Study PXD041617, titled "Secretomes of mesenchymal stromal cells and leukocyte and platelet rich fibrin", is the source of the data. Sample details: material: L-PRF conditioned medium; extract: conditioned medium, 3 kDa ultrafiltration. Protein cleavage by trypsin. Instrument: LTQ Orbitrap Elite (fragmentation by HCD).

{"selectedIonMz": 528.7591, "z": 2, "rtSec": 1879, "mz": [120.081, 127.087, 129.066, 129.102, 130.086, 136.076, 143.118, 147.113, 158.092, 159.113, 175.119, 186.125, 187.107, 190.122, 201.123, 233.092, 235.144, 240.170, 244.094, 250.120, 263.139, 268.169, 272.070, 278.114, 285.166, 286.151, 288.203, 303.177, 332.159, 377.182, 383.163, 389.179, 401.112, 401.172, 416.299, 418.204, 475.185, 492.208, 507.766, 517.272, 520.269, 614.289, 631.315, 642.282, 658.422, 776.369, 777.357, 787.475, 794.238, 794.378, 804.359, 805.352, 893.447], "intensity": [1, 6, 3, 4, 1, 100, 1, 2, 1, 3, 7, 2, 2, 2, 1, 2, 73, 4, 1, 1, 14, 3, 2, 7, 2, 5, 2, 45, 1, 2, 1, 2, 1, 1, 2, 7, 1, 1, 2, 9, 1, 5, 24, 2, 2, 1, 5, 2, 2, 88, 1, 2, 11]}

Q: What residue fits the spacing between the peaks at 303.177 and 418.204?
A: The residue mass of aspartate (D) is 115.027, which matches the gap of 115.027.

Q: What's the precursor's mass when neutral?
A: M = (m/z − 1.00728) × 2 = 1055.504 Da.

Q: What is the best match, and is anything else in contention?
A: YVYNVDQR, 0.99

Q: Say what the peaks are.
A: 136.076 imm(Y), 158.092 y1-NH3, 175.119 y1, 235.144 a2, 244.094 int DQ, 250.120 int YN-CO, 263.139 b2, 278.114 int YN, 285.166 y2-H2O, 286.151 y2-NH3, 303.177 y2, 377.182 int VYN, 389.179 y6-NH3²⁺, 418.204 y3, 492.208 int YNVD, 517.272 y4, 614.289 y5-NH3, 631.315 y5, 776.369 y6-H2O, 777.357 y6-NH3, 794.378 y6, 893.447 y7

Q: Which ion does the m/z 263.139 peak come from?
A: Identity of m/z 263.139: b2 - the first 2 residues (YV), charge 1+.